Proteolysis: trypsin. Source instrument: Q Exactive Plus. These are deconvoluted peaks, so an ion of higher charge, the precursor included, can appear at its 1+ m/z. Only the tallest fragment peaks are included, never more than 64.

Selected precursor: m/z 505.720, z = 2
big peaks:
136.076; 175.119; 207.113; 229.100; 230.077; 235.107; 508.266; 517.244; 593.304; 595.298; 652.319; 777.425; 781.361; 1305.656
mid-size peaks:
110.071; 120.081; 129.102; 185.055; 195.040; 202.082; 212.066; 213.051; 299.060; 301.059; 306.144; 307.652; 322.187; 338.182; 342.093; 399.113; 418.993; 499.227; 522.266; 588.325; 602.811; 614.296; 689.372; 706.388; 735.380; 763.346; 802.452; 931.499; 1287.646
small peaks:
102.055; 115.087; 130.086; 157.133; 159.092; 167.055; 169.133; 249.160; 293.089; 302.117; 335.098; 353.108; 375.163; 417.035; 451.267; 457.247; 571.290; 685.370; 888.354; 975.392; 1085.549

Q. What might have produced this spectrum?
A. {"DNEGSWFR": 0.99}

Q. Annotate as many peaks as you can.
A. 102.055 imm. E, 120.081 imm. F, 159.092 imm. W, 175.119 y1+, 202.082 a2+, 212.066 b2-H2O+, 213.051 b2-NH3+, 230.077 b2+, 322.187 y2+, 342.093 b3-NH3+, 399.113 b4-NH3+, 508.266 y3+, 595.298 y4+, 652.319 y5+, 763.346 y6-H2O+, 781.361 y6+

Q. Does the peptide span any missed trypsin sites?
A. None were missed.

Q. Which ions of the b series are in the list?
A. b2.